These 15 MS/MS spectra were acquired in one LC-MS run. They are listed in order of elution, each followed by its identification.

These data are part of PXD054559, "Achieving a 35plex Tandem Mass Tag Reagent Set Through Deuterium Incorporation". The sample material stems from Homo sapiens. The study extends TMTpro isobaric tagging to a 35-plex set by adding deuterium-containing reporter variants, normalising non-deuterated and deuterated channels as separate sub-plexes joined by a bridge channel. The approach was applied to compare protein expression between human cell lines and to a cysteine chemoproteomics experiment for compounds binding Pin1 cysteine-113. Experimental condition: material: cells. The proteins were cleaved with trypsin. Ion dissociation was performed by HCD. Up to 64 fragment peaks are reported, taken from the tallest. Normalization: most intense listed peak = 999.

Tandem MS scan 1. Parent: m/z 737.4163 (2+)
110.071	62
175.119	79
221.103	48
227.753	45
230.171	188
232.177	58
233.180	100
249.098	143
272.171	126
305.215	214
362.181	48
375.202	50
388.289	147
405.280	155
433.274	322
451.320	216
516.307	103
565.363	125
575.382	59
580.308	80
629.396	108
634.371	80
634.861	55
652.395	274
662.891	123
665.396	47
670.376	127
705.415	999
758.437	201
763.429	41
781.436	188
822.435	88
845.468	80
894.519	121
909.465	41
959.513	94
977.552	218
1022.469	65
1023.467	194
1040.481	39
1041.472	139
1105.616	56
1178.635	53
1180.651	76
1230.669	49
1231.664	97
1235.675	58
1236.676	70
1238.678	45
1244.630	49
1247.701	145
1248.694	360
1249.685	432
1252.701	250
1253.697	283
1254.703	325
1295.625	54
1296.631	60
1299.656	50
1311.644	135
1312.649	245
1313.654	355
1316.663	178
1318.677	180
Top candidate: (+304.21)-QM(+15.99)LESNK(+304.21)
Certainty: firm, 99%
Precursor mass error: +1.8 ppm
Fragment matches: 705.415 (precursor-CH4SO²⁺) | 433.274 (b1) | 652.395 (y3) | 977.552 (y6-CH4SO) | 451.320 (y1) | 305.215 (whole tag) | 758.437 (b4-CH4SO) | 781.436 (y4) | 405.280 (a1) | 565.363 (y2) | 894.519 (y5) | 629.396 (b3-CH4SO) | 516.307 (b2-CH4SO) | 959.513 (b6-CH4SO) | 822.435 (b4) | 845.468 (b5-CH4SO) | 580.308 (b2) | 665.396 (a3) | 763.429 (y4-H2O) | 909.465 (b5)

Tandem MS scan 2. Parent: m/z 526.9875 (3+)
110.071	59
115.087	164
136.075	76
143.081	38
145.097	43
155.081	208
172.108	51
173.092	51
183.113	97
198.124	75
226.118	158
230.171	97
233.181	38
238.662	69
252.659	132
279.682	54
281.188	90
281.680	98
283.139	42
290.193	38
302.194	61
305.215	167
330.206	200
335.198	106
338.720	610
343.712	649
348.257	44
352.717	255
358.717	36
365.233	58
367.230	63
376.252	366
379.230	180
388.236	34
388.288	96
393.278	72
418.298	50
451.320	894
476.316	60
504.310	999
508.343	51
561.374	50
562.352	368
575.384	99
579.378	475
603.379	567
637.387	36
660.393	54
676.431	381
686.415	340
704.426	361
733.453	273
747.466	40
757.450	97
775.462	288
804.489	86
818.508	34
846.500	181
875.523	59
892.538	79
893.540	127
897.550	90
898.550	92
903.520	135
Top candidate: (+304.21)-AQVTAAGPQK(+304.21)
Certainty: firm, 99%
Precursor mass error: +1.3 ppm
Fragment matches: 504.310 (b2) | 451.320 (y1) | 338.720 (y3²⁺) | 603.379 (b3) | 579.378 (y2) | 676.431 (y3) | 562.352 (y2-NH3) | 376.252 (b1) | 704.426 (b4) | 686.415 (b4-H2O) | 775.462 (b5) | 733.453 (y4) | 155.081 (int. GP) | 330.206 (y3-NH3²⁺) | 846.500 (b6) | 305.215 (whole tag) | 115.087 (int. AA-CO) | 226.118 (int. PQ) | 903.520 (b7) | 575.384 (a3) | 281.680 (y2-NH3²⁺) | 757.450 (b5-H2O) | 804.489 (y5) | 198.124 (int. PQ-CO) | 367.230 (y4²⁺) | 476.316 (a2) | 875.523 (y6) | 173.092 (int. TA) | 348.257 (a1) | 145.097 (int. TA-CO) | 283.139 (int. GPQ) | 747.466 (a5) | 290.193 (y2²⁺) | 143.081 (int. AA) | 358.717 (y4-NH3²⁺) | 818.508 (a6)

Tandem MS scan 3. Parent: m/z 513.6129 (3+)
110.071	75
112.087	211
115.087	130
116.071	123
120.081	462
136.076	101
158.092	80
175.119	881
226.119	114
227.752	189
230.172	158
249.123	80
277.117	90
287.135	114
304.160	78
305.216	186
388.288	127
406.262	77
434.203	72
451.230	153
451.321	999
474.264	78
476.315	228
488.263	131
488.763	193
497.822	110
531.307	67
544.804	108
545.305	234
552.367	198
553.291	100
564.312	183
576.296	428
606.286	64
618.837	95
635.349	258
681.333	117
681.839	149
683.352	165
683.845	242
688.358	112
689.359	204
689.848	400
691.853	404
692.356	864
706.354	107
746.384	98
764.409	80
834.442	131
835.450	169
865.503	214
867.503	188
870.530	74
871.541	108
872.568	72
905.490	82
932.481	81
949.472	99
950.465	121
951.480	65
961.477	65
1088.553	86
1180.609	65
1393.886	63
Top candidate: (+304.21)-ERDAQAIFER
Certainty: firm, 99%
Precursor mass error: -0.3 ppm
Fragment matches: 175.119 (y1) | 120.081 (imm(F)) | 635.349 (y5) | 112.087 (imm(R-NH3)) | 305.216 (whole tag) | 564.312 (y4) | 451.230 (y3) | 488.263 (b6²⁺) | 834.442 (y7) | 226.119 (y3²⁺) | 287.135 (y2-NH3) | 688.358 (b3-NH3) | 544.804 (b7²⁺) | 553.291 (y9²⁺) | 949.472 (y8) | 746.384 (y6-NH3) | 1088.553 (y9-NH3) | 158.092 (y1-NH3) | 304.160 (y2) | 406.262 (a1) | 434.203 (y3-NH3)

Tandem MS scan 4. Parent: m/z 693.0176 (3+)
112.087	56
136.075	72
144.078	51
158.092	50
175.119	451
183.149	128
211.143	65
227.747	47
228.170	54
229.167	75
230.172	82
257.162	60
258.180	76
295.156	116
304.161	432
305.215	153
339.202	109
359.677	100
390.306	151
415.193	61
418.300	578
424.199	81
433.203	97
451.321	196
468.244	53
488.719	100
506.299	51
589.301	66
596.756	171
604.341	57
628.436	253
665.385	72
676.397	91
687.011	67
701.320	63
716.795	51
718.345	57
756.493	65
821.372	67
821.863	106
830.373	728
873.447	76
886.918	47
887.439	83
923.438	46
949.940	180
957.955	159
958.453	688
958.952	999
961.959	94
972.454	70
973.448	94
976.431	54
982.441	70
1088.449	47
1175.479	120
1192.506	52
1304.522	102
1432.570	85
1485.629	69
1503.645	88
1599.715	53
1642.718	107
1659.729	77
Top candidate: (+304.21)-LPLQESEEEEREER
Certainty: firm, 99%
Precursor mass error: +0.7 ppm
Fragment matches: 830.373 (y13²⁺) | 418.300 (b1) | 175.119 (y1) | 304.161 (y2) | 628.436 (b3) | 596.756 (y9²⁺) | 305.215 (whole tag) | 390.306 (a1) | 183.149 (int. PL-CO) | 1175.479 (y9-NH3) | 295.156 (y4²⁺) | 339.202 (int. PLQ) | 1642.718 (y13-NH3) | 821.863 (y13-NH3²⁺) | 1304.522 (y10-NH3) | 488.719 (y7²⁺) | 359.677 (y5²⁺) | 433.203 (y3) | 1432.570 (y11-NH3) | 887.439 (b12²⁺) | 424.199 (y6²⁺) | 1659.729 (y13) | 687.011 (precursor-H2O³⁺) | 821.372 (y13-H2O²⁺) | 589.301 (y4) | 756.493 (b4) | 211.143 (int. PL) | 701.320 (y5-NH3) | 415.193 (y3-H2O) | 718.345 (y5) | 112.087 (imm(R-NH3)) | 976.431 (y7) | 468.244 (int. PLQE) | 1192.506 (y9) | 716.795 (y11-NH3²⁺) | 158.092 (y1-NH3) | 1088.449 (y8-NH3)

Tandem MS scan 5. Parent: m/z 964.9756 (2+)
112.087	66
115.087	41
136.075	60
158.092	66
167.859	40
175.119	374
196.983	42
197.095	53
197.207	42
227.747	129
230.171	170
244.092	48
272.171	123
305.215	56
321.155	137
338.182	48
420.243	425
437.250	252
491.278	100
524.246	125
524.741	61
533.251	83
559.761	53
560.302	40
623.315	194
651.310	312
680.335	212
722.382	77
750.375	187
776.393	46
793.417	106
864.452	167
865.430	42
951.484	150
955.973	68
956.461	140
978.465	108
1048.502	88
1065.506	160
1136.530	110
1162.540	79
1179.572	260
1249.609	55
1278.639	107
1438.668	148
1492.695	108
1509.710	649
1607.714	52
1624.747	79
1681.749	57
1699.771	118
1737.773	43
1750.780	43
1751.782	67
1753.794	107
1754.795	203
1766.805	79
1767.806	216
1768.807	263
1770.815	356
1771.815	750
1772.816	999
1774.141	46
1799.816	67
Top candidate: (+304.21)-DAC(+57.02)VNNSALGGEVYR
Certainty: firm, 99%
Precursor mass error: -0.8 ppm
Fragment matches: 1509.710 (y14) | 420.243 (b1) | 175.119 (y1) | 651.310 (b3) | 1179.572 (y11) | 437.250 (y3) | 680.335 (y6) | 623.315 (y5) | 750.375 (b4) | 864.452 (y8) | 1065.506 (b7) | 951.484 (y9) | 1438.668 (y13) | 956.461 (precursor-NH3²⁺) | 321.155 (y2-NH3) | 1136.530 (b8) | 978.465 (b6) | 1492.695 (b12) | 1278.639 (y12) | 793.417 (y7) | 491.278 (b2) | 1048.502 (y10-NH3) | 1162.540 (y11-NH3) | 722.382 (a4) | 955.973 (precursor-H2O²⁺) | 112.087 (imm(R-NH3)) | 158.092 (y1-NH3) | 136.075 (imm(Y)) | 305.215 (whole tag) | 1249.609 (b9) | 338.182 (y2) | 244.092 (int. GGE) | 776.393 (y7-NH3)

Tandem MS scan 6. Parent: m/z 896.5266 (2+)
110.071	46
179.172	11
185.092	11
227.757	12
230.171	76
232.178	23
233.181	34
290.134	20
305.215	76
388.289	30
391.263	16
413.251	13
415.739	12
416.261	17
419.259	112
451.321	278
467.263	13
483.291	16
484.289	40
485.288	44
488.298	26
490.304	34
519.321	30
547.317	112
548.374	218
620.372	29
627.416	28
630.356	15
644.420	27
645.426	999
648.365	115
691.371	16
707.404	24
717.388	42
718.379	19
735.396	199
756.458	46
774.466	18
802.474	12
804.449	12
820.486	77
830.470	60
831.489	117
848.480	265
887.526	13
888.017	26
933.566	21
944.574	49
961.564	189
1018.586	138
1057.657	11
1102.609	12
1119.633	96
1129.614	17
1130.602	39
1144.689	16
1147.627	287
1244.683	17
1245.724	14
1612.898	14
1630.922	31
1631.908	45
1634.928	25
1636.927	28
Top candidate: (+304.21)-NQTSLLGEPPK(+304.21)
Certainty: firm, 99%
Precursor mass error: -0.1 ppm
Fragment matches: 645.426 (y3) | 1147.627 (b8) | 451.321 (y1) | 848.480 (b5) | 548.374 (y2) | 735.396 (b4) | 961.564 (b6) | 1018.586 (b7) | 831.489 (y5) | 648.365 (b3) | 547.317 (b2) | 419.259 (b1) | 1119.633 (a8) | 820.486 (a5) | 305.215 (whole tag) | 830.470 (b5-H2O) | 944.574 (y6) | 756.458 (y4-H2O) | 717.388 (b4-H2O) | 1130.602 (b8-NH3) | 519.321 (a2) | 620.372 (a3) | 627.416 (y3-H2O) | 888.017 (precursor-NH3²⁺) | 707.404 (a4) | 933.566 (a6) | 774.466 (y4) | 1129.614 (b8-H2O) | 1244.683 (b9) | 1144.689 (y8) | 391.263 (a1) | 630.356 (b3-H2O) | 887.526 (precursor-H2O²⁺) | 1057.657 (y7)

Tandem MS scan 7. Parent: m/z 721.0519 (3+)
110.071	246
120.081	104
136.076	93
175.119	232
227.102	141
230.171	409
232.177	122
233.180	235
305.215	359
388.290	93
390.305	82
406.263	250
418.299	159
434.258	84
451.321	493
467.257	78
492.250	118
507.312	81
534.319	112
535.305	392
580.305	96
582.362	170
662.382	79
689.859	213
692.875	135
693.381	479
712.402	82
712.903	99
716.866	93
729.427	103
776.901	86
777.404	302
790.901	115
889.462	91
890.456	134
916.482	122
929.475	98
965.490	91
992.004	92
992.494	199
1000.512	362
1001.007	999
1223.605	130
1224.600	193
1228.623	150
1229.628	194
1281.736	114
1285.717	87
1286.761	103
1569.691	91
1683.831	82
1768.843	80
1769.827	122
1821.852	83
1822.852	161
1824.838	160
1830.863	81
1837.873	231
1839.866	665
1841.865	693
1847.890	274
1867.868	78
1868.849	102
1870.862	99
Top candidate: (+304.21)-TQQDRPEIC(+57.02)FMK(+304.21)
Certainty: firm, 99%
Precursor mass error: +1.0 ppm
Fragment matches: 451.321 (y1) | 305.215 (whole tag) | 777.404 (b4) | 406.263 (b1) | 582.362 (y2) | 692.875 (y8²⁺) | 916.482 (b5-NH3) | 534.319 (b2) | 120.081 (imm(F)) | 729.427 (y3) | 580.305 (b7²⁺) | 716.866 (b9²⁺) | 889.462 (y4) | 712.402 (y3-NH3) | 662.382 (b3) | 467.257 (b5²⁺)

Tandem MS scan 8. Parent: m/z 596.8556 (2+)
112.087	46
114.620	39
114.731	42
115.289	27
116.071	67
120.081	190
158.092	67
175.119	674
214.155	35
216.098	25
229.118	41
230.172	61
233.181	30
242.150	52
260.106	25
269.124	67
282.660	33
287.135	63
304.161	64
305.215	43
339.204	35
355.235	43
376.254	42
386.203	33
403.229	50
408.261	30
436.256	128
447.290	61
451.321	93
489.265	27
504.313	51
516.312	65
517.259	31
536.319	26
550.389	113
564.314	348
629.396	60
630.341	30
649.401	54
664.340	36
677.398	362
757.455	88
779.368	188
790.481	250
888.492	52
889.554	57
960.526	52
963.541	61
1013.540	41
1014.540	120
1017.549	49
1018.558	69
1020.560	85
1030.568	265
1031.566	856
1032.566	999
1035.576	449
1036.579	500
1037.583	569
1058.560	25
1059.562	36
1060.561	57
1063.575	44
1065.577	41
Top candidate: (+304.21)-MQILVER
Certainty: firm, 99%
Precursor mass error: -0.3 ppm
Fragment matches: 175.119 (y1) | 677.398 (b3) | 564.314 (b2) | 790.481 (b4) | 436.256 (b1) | 757.455 (y6) | 158.092 (y1-NH3) | 516.312 (y4) | 304.161 (y2) | 287.135 (y2-NH3) | 629.396 (y5) | 889.554 (b5) | 649.401 (a3) | 403.229 (y3) | 112.087 (imm(R-NH3)) | 355.235 (int. QIL) | 305.215 (whole tag) | 386.203 (y3-NH3) | 408.261 (a1) | 536.319 (a2)

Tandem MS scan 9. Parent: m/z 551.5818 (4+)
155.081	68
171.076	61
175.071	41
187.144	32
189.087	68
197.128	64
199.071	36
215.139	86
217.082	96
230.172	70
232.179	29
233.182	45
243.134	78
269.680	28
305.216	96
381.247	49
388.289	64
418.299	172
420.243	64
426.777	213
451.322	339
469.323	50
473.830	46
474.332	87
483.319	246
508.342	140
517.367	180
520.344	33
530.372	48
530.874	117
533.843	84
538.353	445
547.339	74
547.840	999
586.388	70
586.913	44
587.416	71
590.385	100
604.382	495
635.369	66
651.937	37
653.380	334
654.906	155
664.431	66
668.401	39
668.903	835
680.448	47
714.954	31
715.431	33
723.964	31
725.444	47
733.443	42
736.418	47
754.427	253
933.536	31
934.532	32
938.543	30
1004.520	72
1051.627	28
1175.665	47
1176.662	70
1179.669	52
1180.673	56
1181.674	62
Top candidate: (+304.21)-DK(+304.21)LELEITDSK(+304.21)
Certainty: firm, 99%
Precursor mass error: +2.4 ppm
Fragment matches: 547.840 (b4²⁺) | 668.903 (b6²⁺) | 604.382 (b5²⁺) | 538.353 (y2) | 451.322 (y1) | 653.380 (y3) | 754.427 (y4) | 483.319 (b3²⁺) | 426.777 (b2²⁺) | 217.082 (int. TD) | 305.216 (whole tag) | 215.139 (int. IT) | 243.134 (int. LE) | 189.087 (int. TD-CO) | 635.369 (y3-H2O) | 420.243 (b1) | 197.128 (int. IT-H2O) | 725.444 (b7²⁺) | 736.418 (y4-H2O) | 199.071 (int. TD-H2O) | 520.344 (y2-H2O) | 187.144 (int. IT-CO) | 269.680 (y2²⁺)

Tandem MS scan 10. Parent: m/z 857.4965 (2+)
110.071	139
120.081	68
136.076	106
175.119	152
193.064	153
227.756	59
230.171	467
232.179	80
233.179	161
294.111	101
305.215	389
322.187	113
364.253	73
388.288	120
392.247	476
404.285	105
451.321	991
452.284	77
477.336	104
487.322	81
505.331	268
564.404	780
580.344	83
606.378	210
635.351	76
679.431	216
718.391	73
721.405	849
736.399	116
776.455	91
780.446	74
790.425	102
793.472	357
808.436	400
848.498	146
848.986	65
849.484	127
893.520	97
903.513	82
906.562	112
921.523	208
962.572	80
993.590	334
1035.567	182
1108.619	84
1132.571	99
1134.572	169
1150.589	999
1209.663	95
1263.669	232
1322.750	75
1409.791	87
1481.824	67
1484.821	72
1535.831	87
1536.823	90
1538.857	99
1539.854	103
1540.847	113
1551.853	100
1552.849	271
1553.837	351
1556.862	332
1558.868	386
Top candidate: (+304.21)-SLTDSLNDIK(+304.21)
Certainty: firm, 99%
Precursor mass error: -1.2 ppm
Fragment matches: 1150.589 (b8) | 451.321 (y1) | 721.405 (b4) | 564.404 (y2) | 392.247 (b1) | 808.436 (b5) | 305.215 (whole tag) | 793.472 (y4) | 993.590 (y6) | 505.331 (b2) | 1263.669 (b9) | 679.431 (y3) | 606.378 (b3) | 921.523 (b6) | 1035.567 (b7) | 848.498 (precursor-H2O²⁺) | 849.484 (precursor-NH3²⁺ 13C) | 906.562 (y5) | 477.336 (a2) | 790.425 (b5-H2O) | 1132.571 (b8-H2O) | 893.520 (a6) | 1209.663 (y8) | 776.455 (y4-NH3) | 1108.619 (y7) | 903.513 (b6-H2O) | 487.322 (b2-H2O) | 1322.750 (y9) | 780.446 (a5) | 364.253 (a1) | 848.986 (precursor-NH3²⁺)

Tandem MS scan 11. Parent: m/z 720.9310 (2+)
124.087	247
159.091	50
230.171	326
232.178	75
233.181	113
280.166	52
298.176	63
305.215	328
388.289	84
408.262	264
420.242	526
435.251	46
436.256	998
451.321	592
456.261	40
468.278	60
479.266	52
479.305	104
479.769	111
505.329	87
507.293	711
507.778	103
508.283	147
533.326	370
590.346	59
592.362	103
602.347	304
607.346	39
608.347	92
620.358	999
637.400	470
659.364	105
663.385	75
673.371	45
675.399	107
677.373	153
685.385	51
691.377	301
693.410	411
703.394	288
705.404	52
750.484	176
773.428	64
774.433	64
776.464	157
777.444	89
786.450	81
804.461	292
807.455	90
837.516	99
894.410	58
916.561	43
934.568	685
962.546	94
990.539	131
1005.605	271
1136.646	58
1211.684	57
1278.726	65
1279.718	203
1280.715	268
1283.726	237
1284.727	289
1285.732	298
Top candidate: (+304.21)-MAPSLWK(+304.21)
Certainty: firm, 99%
Precursor mass error: +1.3 ppm
Fragment matches: 436.256 (b1) | 507.293 (b2) | 934.568 (y5) | 451.321 (y1) | 637.400 (y2) | 305.215 (whole tag) | 691.377 (b4) | 804.461 (b5) | 1005.605 (y6) | 408.262 (a1) | 750.484 (y3) | 776.464 (a5) | 990.539 (b6) | 837.516 (y4) | 962.546 (a6) | 786.450 (b5-H2O) | 663.385 (a4) | 298.176 (int. PSL) | 280.166 (int. PSL-H2O) | 159.091 (imm(W)) | 673.371 (b4-H2O) | 916.561 (y5-H2O)

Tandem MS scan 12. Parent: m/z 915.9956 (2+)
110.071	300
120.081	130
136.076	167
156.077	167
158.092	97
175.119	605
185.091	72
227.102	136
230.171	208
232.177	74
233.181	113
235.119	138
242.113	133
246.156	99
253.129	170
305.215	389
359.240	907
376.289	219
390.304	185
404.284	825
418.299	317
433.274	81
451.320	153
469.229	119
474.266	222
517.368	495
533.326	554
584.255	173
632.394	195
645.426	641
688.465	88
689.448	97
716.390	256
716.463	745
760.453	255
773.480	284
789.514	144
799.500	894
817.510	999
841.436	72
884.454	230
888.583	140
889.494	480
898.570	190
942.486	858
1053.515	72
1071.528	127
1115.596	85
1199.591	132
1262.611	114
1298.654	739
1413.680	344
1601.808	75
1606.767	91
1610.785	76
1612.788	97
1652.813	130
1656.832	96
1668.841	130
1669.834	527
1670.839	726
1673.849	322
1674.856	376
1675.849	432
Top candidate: (+304.21)-IDVQEPELEDLAR
Certainty: firm, 99%
Precursor mass error: +3.9 ppm
Fragment matches: 359.240 (y3) | 942.486 (y8) | 1298.654 (y11) | 175.119 (y1) | 533.326 (b2) | 889.494 (b5) | 305.215 (whole tag) | 1413.680 (y12) | 418.299 (b1) | 716.390 (y6) | 760.453 (b4) | 474.266 (y4) | 632.394 (b3) | 390.304 (a1) | 584.255 (int. PELED) | 1199.591 (y10) | 1071.528 (y9) | 469.229 (int. EPEL) | 246.156 (y2) | 158.092 (y1-NH3) | 1115.596 (b7) | 1053.515 (y9-H2O)

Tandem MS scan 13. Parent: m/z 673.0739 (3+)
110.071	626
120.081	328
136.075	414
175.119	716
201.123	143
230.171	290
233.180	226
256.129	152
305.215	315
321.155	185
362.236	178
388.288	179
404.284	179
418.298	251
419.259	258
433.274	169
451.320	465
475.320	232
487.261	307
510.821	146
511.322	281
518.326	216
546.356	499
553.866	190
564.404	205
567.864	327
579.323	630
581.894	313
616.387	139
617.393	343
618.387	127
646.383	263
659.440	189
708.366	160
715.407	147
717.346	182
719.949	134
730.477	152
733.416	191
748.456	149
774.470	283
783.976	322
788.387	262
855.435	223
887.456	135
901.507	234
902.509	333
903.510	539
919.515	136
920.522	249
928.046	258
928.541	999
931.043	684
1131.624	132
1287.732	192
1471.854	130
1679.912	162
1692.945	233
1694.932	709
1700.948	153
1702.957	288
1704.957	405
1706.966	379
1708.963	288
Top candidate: (+304.21)-GLAAIK(+304.21)FEGAIYR
Certainty: firm, 99%
Precursor mass error: -0.9 ppm
Fragment matches: 175.119 (y1) | 579.323 (y5) | 546.356 (b3) | 136.075 (imm(Y)) | 617.393 (b4) | 120.081 (imm(F)) | 783.976 (b10²⁺) | 305.215 (whole tag) | 581.894 (b6²⁺) | 475.320 (b2) | 855.435 (y7) | 1287.732 (y8) | 321.155 (y2-NH3) | 362.236 (b1) | 708.366 (y6) | 730.477 (b5) | 748.456 (b9²⁺) | 719.949 (b8²⁺) | 1471.854 (y10)

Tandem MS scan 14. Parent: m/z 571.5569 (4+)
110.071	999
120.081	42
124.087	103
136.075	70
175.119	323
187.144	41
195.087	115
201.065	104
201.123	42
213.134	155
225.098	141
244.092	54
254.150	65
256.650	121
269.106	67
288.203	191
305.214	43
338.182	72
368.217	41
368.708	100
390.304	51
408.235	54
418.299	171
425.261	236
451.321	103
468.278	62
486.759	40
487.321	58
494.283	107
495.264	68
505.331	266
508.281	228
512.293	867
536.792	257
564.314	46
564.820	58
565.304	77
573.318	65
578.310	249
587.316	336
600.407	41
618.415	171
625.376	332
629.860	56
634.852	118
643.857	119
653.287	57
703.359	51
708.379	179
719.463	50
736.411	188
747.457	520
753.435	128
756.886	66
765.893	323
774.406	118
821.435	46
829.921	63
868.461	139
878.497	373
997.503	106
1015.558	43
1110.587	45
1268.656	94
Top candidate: (+304.21)-ISIEMHGTLEDQLSHLR
Certainty: firm, 99%
Precursor mass error: -1.3 ppm
Fragment matches: 110.071 (imm(H)) | 512.293 (y4) | 747.457 (b4) | 878.497 (b5) | 587.316 (b8²⁺) | 625.376 (y5) | 175.119 (y1) | 765.893 (b11²⁺) | 505.331 (b2) | 536.792 (b7²⁺) | 578.310 (b8-H2O²⁺) | 425.261 (y3) | 508.281 (b6²⁺) | 288.203 (y2) | 736.411 (y6-NH3) | 708.379 (b10²⁺) | 418.299 (b1) | 618.415 (b3) | 213.134 (y3²⁺) | 225.098 (int. SH) | 868.461 (y7) | 753.435 (y6) | 256.650 (y4²⁺) | 643.857 (b9²⁺) | 634.852 (b9-H2O²⁺) | 195.087 (int. HG) | 494.283 (y4-H2O) | 997.503 (y8) | 368.708 (y6-NH3²⁺) | 1268.656 (y11) | 338.182 (int. LSH) | 495.264 (y4-NH3) | 269.106 (int. MH) | 756.886 (b11-H2O²⁺) | 829.921 (b12²⁺) | 487.321 (b2-H2O) | 244.092 (int. DQ) | 408.235 (y3-NH3) | 390.304 (a1) | 703.359 (y12²⁺) | 719.463 (a4) | 1110.587 (y9) | 305.214 (whole tag) | 1015.558 (b6) | 201.123 (int. SI) | 600.407 (b3-H2O) | 368.217 (y6-H2O²⁺)

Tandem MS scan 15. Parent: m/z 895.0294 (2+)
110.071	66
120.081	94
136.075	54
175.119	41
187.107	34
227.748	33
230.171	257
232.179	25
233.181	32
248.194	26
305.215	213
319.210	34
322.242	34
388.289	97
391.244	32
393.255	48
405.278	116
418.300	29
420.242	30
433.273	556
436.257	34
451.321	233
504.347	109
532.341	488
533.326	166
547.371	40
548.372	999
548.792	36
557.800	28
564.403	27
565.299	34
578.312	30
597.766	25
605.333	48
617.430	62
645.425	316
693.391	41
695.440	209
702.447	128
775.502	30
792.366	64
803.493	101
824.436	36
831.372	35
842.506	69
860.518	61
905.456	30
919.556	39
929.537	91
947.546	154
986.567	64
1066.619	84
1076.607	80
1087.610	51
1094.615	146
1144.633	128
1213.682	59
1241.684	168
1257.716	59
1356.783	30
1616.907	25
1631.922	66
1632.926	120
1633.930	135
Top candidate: (+304.21)-QVIGTGSFFPK(+304.21)
Certainty: firm, 99%
Precursor mass error: +0.6 ppm
Fragment matches: 548.372 (y2) | 433.273 (b1) | 532.341 (b2) | 645.425 (b3) | 451.321 (y1) | 305.215 (whole tag) | 695.440 (y3) | 1241.684 (b9) | 947.546 (b7) | 1094.615 (b8) | 1144.633 (y8) | 702.447 (b4) | 405.278 (a1) | 504.347 (a2) | 803.493 (b5) | 120.081 (imm(F)) | 929.537 (y5) | 1066.619 (a8) | 1076.607 (b8-H2O) | 842.506 (y4) | 986.567 (y6) | 617.430 (a3) | 860.518 (b6) | 1257.716 (y9) | 1213.682 (a9) | 1087.610 (y7) | 919.556 (a7) | 775.502 (a5) | 1356.783 (y10)